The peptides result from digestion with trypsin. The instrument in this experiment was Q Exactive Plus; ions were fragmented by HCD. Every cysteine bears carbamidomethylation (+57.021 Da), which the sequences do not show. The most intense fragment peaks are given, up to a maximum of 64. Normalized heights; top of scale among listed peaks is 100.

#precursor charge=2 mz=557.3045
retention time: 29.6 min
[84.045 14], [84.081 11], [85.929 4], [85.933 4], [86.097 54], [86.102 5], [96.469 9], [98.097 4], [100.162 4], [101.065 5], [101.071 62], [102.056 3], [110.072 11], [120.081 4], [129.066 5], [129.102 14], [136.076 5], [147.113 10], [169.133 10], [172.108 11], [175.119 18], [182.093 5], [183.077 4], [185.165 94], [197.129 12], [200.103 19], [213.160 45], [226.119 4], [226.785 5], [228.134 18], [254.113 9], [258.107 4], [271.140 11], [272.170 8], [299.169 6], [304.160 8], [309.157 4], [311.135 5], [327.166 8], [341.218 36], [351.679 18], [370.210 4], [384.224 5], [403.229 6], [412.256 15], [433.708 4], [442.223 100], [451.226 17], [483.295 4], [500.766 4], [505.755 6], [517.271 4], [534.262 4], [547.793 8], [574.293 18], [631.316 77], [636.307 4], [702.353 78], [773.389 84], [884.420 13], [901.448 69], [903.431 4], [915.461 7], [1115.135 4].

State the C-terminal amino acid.
It is arginine (R).

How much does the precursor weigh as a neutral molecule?
Taking the proton mass 1.00728 off the m/z and then multiplying by 2 gives 1112.594 Da.

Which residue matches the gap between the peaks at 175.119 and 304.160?
The peaks are 129.041 apart, matching glutamate (E) with residue mass 129.043.

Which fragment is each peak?
84.045 imm. E-H2O; 86.097 imm. L/I; 101.071 imm. Q; 102.056 imm. E; 129.066 internal-AG; 172.108 internal-QA-CO; 175.119 y1; 185.165 a2; 200.103 internal-QA; 213.160 b2; 228.134 internal-VQ; 271.140 internal-QAA; 299.169 internal-VQA; 304.160 y2; 341.218 b3; 351.679 y7 2+; 370.210 internal-VQAA; 403.229 y3; 412.256 b4; 442.223 y9-H2O 2+; 451.226 y9 2+; 483.295 b5; 500.766 y10 2+; 517.271 y4; 574.293 y5; 631.316 y6; 702.353 y7; 773.389 y8; 884.420 y9-NH3; 901.448 y9

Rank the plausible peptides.
* LVQAAGGNVER (0.99)

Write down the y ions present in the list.
y1, y2, y3, y4, y5, y6, y7, y8, y9 and y10.